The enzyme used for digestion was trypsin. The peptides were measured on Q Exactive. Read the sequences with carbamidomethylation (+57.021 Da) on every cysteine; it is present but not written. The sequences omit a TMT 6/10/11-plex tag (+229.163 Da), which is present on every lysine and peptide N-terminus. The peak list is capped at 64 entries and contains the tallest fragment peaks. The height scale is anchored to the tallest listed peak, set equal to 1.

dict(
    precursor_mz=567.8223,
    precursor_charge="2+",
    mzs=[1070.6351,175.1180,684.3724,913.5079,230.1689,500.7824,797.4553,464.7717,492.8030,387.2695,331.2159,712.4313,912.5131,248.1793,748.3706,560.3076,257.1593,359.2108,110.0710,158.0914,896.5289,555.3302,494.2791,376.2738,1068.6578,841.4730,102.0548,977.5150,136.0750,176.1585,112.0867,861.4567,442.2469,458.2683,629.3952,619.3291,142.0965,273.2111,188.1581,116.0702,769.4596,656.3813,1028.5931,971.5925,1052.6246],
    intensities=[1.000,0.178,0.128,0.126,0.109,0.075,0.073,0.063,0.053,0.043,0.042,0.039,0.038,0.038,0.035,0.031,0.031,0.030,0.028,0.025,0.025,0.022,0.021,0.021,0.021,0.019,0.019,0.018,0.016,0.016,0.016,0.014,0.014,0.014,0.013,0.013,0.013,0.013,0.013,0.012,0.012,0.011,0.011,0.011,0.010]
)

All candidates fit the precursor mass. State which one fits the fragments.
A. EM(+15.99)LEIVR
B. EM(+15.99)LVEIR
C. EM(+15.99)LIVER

A, that is, EM(+15.99)LEIVR. Matched b and y ions stand at 7 for A, 4 for B and 4 for C.

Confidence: almost certain
Fragment matches: 102.0548: imm E, 112.0867: imm R-17, 158.0914: y1-17, 175.1180: y1, 230.1689: intact tag, 257.1593: y2-17, 331.2159: a1, 359.2108: b1, 387.2695: y3, 442.2469: b2-64, 555.3302: b3-64, 619.3291: b3, 629.3952: y5, 684.3724: b4-64, 712.4313: y6-64, 748.3706: b4, 797.4553: b5-64, 861.4567: b5, 896.5289: b6-64